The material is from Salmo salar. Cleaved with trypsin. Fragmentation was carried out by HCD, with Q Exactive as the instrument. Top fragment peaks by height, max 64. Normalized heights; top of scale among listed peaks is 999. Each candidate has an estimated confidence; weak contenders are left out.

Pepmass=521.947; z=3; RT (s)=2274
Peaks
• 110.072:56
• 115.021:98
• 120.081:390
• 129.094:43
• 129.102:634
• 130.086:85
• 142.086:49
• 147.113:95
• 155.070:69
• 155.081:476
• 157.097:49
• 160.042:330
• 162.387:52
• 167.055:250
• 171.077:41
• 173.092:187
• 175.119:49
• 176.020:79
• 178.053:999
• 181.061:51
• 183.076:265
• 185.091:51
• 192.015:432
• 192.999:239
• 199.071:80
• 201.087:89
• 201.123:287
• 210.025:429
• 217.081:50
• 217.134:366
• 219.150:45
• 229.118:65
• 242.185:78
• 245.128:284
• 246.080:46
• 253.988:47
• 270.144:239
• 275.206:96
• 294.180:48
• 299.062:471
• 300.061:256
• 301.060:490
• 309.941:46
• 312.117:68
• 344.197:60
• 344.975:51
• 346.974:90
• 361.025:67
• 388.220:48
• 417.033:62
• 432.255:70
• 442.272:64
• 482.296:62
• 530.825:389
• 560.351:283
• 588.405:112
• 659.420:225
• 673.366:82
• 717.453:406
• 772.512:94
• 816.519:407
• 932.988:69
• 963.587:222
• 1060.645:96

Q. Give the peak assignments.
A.
147.113 → y1
275.206 → y2
588.405 → y5
717.453 → y6
816.519 → y7
963.587 → y8
482.296 → y8^2
1060.645 → y9
530.825 → y9^2
201.087 → b2
129.102 → y1-18
130.086 → y1-17
673.366 → y12-18^2
183.076 → b2-18
312.117 → b3-18
173.092 → a2
344.197 → int. PFV
120.081 → imm(F)

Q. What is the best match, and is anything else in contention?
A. {"EAESSPFVESLLKK": 0.99}

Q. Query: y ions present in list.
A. y1, y2, y5, y6, y7, y8 and y9.

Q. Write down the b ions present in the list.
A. b2.

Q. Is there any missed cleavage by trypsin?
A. The peptide has 1, after K13.